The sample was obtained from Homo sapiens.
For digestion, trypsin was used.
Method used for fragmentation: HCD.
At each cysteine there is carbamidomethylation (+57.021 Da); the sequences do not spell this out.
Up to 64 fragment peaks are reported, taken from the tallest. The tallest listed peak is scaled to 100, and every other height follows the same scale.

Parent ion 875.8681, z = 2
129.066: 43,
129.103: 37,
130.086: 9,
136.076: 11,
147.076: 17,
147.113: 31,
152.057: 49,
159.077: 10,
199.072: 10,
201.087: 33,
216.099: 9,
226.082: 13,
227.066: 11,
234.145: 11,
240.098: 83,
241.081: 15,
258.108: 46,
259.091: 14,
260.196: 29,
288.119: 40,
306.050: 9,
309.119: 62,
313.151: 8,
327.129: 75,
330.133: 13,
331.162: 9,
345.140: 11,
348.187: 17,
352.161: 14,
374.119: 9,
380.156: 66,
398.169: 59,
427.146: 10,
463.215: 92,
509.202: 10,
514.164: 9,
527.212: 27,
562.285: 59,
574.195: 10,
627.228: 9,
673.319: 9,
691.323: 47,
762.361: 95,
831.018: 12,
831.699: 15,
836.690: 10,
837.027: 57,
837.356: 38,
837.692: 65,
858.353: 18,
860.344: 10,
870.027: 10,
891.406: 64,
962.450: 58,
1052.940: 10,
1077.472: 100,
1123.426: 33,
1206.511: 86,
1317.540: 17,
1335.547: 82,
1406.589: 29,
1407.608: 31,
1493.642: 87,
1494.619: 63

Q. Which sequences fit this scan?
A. EQSAEEDAEAEVDNSK (99%)

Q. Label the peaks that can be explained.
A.
129.103  y1-H2O
130.086  y1-NH3
147.113  y1
159.077  int(SA)
201.087  int(AE)
216.099  int(QS)
234.145  y2
240.098  b2-H2O
241.081  b2-NH3
258.108  b2
259.091  int(EE)
288.119  int(SAE)
327.129  b3-H2O
331.162  y3-NH3
345.140  b3
348.187  y3
374.119  int(EED)
398.169  b4-H2O
463.215  y4
527.212  b5-H2O
562.285  y5
673.319  y6-H2O
691.323  y6
762.361  y7
860.344  b8
891.406  y8
962.450  y9
1077.472  y10
1206.511  y11
1317.540  y12-H2O
1335.547  y12
1406.589  y13
1493.642  y14

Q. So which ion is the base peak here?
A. m/z 1077.472 is y10: the last 10 residues (DAEAEVDNSK), charge 1+.

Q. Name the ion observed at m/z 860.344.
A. That peak, m/z 860.344, is b8: the first 8 residues (EQSAEEDA), charge 1+.